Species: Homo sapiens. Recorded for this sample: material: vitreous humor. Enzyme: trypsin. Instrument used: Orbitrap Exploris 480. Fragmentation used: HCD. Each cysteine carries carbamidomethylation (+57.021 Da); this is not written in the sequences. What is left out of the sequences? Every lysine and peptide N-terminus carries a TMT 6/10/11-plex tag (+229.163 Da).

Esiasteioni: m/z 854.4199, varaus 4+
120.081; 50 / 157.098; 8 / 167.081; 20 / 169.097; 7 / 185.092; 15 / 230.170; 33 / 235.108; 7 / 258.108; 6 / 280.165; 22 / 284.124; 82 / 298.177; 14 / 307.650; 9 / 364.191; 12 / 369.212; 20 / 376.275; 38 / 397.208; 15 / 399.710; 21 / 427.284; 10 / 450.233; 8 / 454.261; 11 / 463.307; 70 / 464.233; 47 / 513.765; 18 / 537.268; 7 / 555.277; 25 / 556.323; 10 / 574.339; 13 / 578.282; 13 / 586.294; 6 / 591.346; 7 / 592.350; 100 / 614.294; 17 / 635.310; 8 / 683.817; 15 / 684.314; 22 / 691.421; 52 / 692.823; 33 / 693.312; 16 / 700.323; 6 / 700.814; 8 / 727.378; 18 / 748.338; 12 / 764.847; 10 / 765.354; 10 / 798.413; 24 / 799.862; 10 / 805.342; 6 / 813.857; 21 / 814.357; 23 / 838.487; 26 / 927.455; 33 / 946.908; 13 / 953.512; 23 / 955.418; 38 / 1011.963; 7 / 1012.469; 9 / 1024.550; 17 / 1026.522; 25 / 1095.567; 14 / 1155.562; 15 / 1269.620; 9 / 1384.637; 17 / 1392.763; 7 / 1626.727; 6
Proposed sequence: SHCIAEVENDE[Dehydrated]MPADLPSLAADFVESK
Est. probability: 80%
Next best: SHCIAEVEND[Dehydrated]EMPADLPSLAADFVESK (prob. 10%)
The doubt is over which residue is modified.
Protein match: Albumin (ALB, P02768); Location: 311-337; Species: Homo sapiens; Measured neutral mass: 3413.650 Da
Ion assignments for the leading candidate: y(3) 592.350; internal-PAD 284.124; y(2) 463.307; y(4) 691.421; imm. F 120.081; b(6)++ 464.233; b(15)++ 955.418; y(1) 376.275; intact tag 230.170; b(10)++ 692.823; b(6) 927.455; y(5) 838.487; internal-PSLAAD 555.277; b(7) 1026.522; b(5) 798.413; b(12)++ 13C 814.357; y(6) 953.512; b(10)-NH3++ 684.314; internal-LPS-H2O 280.165; b(5)++ 399.710; b(12)++ 813.857; internal-PS-H2O 167.081; internal-PSLA 369.212; b(7)++ 513.765; b(4) 727.378; b(10) 1384.637; y(7) 1024.550; b(3) 614.294; internal-PS 185.092; b(8) 1155.562; internal-PADL 397.208; b(10)-H2O++ 683.817; internal-LPS 298.177; y(3)-H2O 574.339; b(8)++ 578.282; b(15)-NH3++ 946.908; b(4)++ 364.191; b(11)++ 748.338; b(2) 454.261; b(16)++ 13C 1012.469; b(9) 1269.620; b(3)++ 307.650; b(9)++ 635.310; internal-PS-CO 157.098; y(11) 1392.763; internal-PA 169.097; b(16)++ 1011.963; b(12)-NH3++ 805.342; b(12) 1626.727; a(3) 586.294; internal-AAD 258.108